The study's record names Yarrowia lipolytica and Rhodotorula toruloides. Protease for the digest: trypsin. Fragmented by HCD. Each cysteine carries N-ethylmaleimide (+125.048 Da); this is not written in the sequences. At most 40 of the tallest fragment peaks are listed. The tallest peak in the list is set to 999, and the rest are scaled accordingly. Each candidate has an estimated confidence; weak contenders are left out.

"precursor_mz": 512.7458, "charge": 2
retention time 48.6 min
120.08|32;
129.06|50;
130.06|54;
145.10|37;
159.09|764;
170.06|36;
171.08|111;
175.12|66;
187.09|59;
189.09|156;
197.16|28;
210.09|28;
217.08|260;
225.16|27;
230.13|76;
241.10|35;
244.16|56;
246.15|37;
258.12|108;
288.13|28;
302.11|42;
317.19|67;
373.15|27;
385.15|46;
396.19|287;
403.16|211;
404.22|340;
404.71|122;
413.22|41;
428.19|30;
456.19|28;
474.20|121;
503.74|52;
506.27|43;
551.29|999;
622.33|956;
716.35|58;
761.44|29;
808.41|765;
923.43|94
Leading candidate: TDWAFSAAR, secure, 99%
PTMs: none; Monoisotopic mass: 1023.4774 Da; Precursor error: -0.3 ppm; Matched intensity: 88%; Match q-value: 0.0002; Neutral mass: 1023.477 Da
Peak annotations: y1 +R at 175.12, y2 +A at 246.15, y3 +A at 317.19, y4 +S at 404.22, y5 +F at 551.29, y6 +A at 622.33, y7 +W at 808.41, y7(2+) at 404.71, y8 +D at 923.43, b2 +TD at 217.08, b3 +W at 403.16, b4 +A at 474.20, y7-NH3(2+) at 396.19, b3-H2O at 385.15, b4-H2O at 456.19, a2 at 189.09, prec-H2O(2+) at 503.74, int WA-CO at 230.13, int WA at 258.12, int DW at 302.11, int DWA at 373.15, imm F at 120.08, imm W at 159.09